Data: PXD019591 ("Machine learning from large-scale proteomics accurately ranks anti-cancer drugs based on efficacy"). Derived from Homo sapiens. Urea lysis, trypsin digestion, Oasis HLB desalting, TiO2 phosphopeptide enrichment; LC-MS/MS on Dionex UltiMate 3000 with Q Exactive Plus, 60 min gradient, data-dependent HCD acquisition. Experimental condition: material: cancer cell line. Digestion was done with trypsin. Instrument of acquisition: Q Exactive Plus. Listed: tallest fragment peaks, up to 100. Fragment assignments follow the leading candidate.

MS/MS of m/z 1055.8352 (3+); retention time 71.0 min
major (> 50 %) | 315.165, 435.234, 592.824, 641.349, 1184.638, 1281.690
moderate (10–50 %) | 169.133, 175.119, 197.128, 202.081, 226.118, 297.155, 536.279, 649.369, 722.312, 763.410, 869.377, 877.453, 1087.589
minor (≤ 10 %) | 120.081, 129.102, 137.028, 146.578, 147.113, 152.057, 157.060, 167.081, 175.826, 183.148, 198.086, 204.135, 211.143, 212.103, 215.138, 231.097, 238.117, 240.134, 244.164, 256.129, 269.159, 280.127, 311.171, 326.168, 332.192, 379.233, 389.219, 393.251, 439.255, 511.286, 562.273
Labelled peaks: 175.119 y1; 435.234 y3; 536.279 y4; 649.369 y5; 763.410 y6; 877.453 y7; 1087.589 y9; 1184.638 y10; 592.824 y10++; 1281.690 y11; 641.349 y11++; 869.377 y14++; 202.081 b2; 315.165 b3; 511.286 b5; 297.155 b3-H2O; 169.133 internal-PV-CO; 183.148 internal-LP-CO; 197.128 internal-PV; 211.143 internal-LP; 215.138 internal-LT; 231.097 internal-ET; 393.251 internal-PVPV; 439.255 internal-PVLE
Matches: {"NSLPVPVLETYNTC(+57.02)DT(+79.97)PPPLNNLTPYR": 0.40, "NSLPVPVLETYNT(+79.97)C(+57.02)DTPPPLNNLTPYR": 0.25, "NSLPVPVLET(+79.97)YNTC(+57.02)DTPPPLNNLTPYR": 0.20, "NSLPVPVLETY(+79.97)NTC(+57.02)DTPPPLNNLTPYR": 0.15}
Localization is not certain.
Protein: Actin-binding protein WASF2 (WASF2, Q9Y6W5) | Position in protein: 114-140 | Taxon: Homo sapiens | Neutral mass: 3164.484 Da